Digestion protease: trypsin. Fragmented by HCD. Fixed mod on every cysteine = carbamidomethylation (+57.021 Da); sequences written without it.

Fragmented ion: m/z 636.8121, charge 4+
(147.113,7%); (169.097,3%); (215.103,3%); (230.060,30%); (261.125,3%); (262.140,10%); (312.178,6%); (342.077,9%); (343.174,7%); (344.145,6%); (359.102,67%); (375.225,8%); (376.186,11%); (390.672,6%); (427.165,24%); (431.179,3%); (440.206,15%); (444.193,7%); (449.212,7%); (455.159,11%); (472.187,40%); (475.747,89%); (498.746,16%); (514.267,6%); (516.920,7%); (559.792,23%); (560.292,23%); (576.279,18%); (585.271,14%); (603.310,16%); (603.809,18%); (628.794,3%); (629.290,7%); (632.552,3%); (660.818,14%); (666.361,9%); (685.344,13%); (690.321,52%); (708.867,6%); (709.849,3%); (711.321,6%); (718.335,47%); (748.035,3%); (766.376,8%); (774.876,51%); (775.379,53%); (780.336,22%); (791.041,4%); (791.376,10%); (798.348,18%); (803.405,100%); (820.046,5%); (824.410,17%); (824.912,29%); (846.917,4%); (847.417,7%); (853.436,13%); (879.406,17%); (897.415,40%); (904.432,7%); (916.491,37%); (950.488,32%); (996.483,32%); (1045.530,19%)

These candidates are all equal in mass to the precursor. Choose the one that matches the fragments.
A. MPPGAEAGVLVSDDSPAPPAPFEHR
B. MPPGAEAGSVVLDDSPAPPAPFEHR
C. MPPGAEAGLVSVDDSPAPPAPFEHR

Select B (MPPGAEAGSVVLDDSPAPPAPFEHR). Counting the matched b and y ions gives 11 for A, 17 for B and 12 for C.

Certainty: near certain, 99%
Annotated peaks: 312.18 -> y2+; 685.34 -> y5+; 343.17 -> y5++; 853.44 -> y7+; 950.49 -> y8+; 475.75 -> y8++; 559.79 -> y10++; 603.31 -> y11++; 660.82 -> y12++; 718.34 -> y13++; 774.88 -> y14++; 516.92 -> y14+++; 824.41 -> y15++; 711.32 -> b8+; 798.35 -> b9+; 897.42 -> b10+; 996.48 -> b11+; 780.34 -> b9-H2O+; 879.41 -> b10-H2O+; 632.55 -> p-NH3++++; 344.15 -> int. LDD; 431.18 -> int. LDDS; 560.29 -> y10++ M+1; 603.81 -> y11++ M+1; 775.38 -> y14++ M+1; 824.91 -> y15++ M+1